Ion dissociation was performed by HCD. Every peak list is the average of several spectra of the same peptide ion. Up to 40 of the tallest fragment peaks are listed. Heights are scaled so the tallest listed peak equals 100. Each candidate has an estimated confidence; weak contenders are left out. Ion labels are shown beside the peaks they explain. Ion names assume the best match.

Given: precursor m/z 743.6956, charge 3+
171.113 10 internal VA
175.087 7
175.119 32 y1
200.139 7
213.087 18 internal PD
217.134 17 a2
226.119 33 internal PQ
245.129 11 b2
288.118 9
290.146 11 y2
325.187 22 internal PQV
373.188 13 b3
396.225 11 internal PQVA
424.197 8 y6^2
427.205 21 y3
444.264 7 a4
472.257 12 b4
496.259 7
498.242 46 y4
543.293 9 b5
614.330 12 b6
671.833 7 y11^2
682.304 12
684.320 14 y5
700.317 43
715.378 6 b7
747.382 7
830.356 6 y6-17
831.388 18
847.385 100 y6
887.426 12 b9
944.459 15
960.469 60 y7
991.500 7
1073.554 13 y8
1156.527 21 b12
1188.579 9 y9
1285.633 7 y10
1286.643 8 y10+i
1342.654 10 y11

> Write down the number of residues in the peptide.
20 residues long.

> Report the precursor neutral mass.
Subtract 1.00728 from the m/z and multiply the result by 3: 2228.065 Da.

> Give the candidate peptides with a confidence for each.
FPQVAATGDGPDIIF[Oxidation]WAHDR, high

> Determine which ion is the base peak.
The ion observed at m/z 847.385 is y6. It represents the last 6 residues (FWAHDR), charge 1+.